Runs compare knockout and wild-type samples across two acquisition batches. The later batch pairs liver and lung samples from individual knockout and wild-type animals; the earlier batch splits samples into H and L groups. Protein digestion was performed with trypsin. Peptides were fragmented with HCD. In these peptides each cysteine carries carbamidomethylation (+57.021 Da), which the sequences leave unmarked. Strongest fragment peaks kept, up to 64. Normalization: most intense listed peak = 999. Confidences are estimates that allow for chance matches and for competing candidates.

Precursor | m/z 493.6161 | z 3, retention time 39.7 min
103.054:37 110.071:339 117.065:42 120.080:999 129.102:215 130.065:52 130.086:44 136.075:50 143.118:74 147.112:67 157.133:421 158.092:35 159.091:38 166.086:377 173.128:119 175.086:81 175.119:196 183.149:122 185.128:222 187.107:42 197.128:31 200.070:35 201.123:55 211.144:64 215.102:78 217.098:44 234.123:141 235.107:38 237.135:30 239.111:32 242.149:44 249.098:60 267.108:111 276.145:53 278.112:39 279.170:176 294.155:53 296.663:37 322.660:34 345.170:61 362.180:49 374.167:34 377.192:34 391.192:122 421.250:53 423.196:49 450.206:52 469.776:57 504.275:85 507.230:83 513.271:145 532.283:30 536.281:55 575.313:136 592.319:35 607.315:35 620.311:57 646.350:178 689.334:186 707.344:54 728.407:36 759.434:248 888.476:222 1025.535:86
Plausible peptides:
1. LAIGVHELAAISER, 99%
Modifications: none; Molecular formula: C65H111N19O20; Error: +0.8 ppm; Matched intensity: 38%; Bond coverage: 9 of 13; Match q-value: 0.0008; Order taken from the database: L1-A2, I3-V5, S12-E13
Identified fragments: 110.071 is H immonium | 157.133 is a2 | 158.092 is y1-NH3 | 175.119 is y1 | 185.128 is b2 | 242.149 is int. AIG | 294.155 is int. GVH | 374.167 is y3-NH3 | 391.192 is y3 | 423.196 is int. GVHE | 504.275 is y4 | 513.271 is y9^2 | 575.313 is y5 | 646.350 is y6 | 759.434 is y7 | 888.476 is y8 | 1025.535 is y9